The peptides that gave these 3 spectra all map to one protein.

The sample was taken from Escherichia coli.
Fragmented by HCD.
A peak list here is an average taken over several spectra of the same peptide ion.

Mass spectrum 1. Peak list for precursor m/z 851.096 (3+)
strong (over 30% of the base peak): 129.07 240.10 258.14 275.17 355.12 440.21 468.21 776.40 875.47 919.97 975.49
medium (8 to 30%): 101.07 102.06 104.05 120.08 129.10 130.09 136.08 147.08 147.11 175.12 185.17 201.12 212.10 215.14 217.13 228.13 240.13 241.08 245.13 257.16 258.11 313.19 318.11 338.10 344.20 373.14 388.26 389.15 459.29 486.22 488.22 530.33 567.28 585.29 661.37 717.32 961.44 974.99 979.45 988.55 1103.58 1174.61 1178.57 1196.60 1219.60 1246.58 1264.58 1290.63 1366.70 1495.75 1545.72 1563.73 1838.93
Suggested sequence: EQDLVQPFVEGLADIVDMAAIQK and a sodium ion in place of a proton (+21.982 Da), position not fixed by the fragments
P(correct): 99%
Runners-up: none
Ions assigned:
101.07 → imm(Q)
102.06 → a1
104.05 → imm(M)
120.08 → imm(F)
129.10 → y1-H2O
130.09 → y1-NH3
147.11 → y1
217.13 → internal PF-CO
228.13 → internal VQ
240.10 → b2-H2O
241.08 → b2-NH3
245.13 → internal PF
257.16 → y2-H2O
258.11 → b2
258.14 → y2-NH3
275.17 → y2
313.19 → internal AIQ
318.11 → internal DMA
344.20 → internal PFV
355.12 → b3-H2O
373.14 → b3
388.26 → y3
389.15 → internal DMAA
459.29 → y4
468.21 → b4-H2O
486.22 → b4
530.33 → y5
567.28 → b5-H2O
585.29 → b5
661.37 → y6
776.40 → y7
875.47 → y8
919.97 → y17++
974.99 → y18-H2O++
975.49 → y18-NH3++
988.55 → y9
1103.58 → y10
1174.61 → y11
1246.58 → b11-H2O
1264.58 → b11
1495.75 → y14
1545.72 → b14-H2O
1563.73 → b14
1838.93 → y17

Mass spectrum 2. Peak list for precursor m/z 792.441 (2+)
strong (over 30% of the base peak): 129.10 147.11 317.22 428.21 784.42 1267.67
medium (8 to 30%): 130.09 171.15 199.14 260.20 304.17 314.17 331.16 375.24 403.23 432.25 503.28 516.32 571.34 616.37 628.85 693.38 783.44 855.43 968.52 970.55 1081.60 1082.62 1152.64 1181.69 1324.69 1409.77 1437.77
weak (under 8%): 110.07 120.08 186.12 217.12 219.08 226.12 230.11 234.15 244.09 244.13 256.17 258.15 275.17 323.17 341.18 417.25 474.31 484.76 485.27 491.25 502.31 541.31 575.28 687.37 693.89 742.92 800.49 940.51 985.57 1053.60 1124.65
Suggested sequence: VVEDRANALLADGLK
P(correct): 99%
Runners-up: none
Ions assigned:
129.10 → y1-H2O
130.09 → y1-NH3
147.11 → y1
171.15 → a2
199.14 → b2
244.09 → internal ADG
260.20 → y2
317.22 → y3
432.25 → y4
484.76 → b9++
485.27 → y5-H2O
503.28 → y5
541.31 → b10++
571.34 → y11++
616.37 → y6
628.85 → y12++
742.92 → y14++
783.44 → parent-H2O++
800.49 → y8
855.43 → b8
940.51 → a9
968.52 → b9
985.57 → y10
1053.60 → a10
1081.60 → b10
1082.62 → b10 isotope
1124.65 → y11-NH3
1152.64 → b11
1267.67 → b12
1324.69 → b13
1409.77 → a14
1437.77 → b14

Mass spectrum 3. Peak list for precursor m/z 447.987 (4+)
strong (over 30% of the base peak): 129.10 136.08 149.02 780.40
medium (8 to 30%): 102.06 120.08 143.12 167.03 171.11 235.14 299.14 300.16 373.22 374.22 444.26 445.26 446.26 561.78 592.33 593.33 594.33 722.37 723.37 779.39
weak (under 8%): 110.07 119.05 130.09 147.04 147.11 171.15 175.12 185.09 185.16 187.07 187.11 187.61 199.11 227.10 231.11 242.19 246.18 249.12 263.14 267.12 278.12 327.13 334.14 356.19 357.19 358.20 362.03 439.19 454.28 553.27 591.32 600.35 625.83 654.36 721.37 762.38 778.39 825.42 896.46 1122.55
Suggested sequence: YYVLKPEAGNAEHAVK
P(correct): 99%
Runners-up: none
Ions assigned:
102.06 → imm(E)
110.07 → imm(H)
129.10 → y1-H2O
130.09 → y1-NH3
136.08 → imm(Y)
147.11 → y1
246.18 → y2
299.14 → a2
327.13 → b2
454.28 → y4
553.27 → y11-NH3++
561.78 → y11++
625.83 → y12++
654.36 → y6
825.42 → y8
896.46 → y9
1122.55 → y11

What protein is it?
Phosphoglucomutase (pgm, P36938).

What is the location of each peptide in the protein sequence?
YYVLKPEAGNAEHAVK (26-41), VVEDRANALLADGLK (172-186), EQDLVQPFVEGLADIVDMAAIQK (204-226).

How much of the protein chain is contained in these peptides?
Covered residues: 54/546 (10%).